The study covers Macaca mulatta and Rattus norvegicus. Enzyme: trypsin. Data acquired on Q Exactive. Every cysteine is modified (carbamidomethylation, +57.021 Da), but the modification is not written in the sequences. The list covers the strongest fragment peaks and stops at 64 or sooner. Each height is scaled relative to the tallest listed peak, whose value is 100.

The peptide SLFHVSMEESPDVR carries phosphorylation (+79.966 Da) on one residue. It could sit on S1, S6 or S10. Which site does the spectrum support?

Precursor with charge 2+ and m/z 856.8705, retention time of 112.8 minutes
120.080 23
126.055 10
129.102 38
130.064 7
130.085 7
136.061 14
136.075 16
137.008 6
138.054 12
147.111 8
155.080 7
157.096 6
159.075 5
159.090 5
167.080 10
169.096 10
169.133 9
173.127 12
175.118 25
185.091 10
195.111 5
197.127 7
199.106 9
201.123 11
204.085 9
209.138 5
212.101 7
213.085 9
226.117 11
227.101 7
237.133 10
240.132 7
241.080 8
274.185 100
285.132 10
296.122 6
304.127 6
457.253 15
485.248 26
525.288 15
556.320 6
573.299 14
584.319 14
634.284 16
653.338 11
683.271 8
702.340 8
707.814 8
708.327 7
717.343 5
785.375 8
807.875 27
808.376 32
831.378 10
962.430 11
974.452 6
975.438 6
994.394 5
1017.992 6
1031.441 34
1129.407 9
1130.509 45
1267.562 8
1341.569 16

It is S6, and not S10, that fits y5 at 573.299, y7 at 831.378 and y8 at 962.430. b2 at 201.123, b4 at 485.248 and b5 at 584.319 will fit S6 but will not fit S1. The modification lies on S6, hence SLFHVS(ph)MEESPDVR.

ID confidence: 99%
Assigned peaks: 175.118 [y1], 274.185 [y2], 573.299 [y5], 702.340 [y6], 831.378 [y7], 962.430 [y8], 1129.407 [y9], 683.271 [y11(2+)], 201.123 [b2], 485.248 [b4], 584.319 [b5], 1031.441 [y9-H3PO4], 1130.509 [y10-H3PO4], 1267.562 [y11-H3PO4], 634.284 [y11-H3PO4(2+)], 707.814 [y12-H3PO4(2+)], 653.338 [b6-H3PO4], 1341.569 [b12-H3PO4], 173.127 [a2], 457.253 [a4], 556.320 [a5], 807.875 [precursor-H3PO4(2+)], 157.096 [SP-CO internal], 167.080 [SP-H2O internal], 185.091 [SP internal], 209.138 [HV-CO internal], 213.085 [PD internal], 237.133 [HV internal], 285.132 [FH internal], 120.080 [Imm-F], 808.376 [precursor-H3PO4(2+) 13C]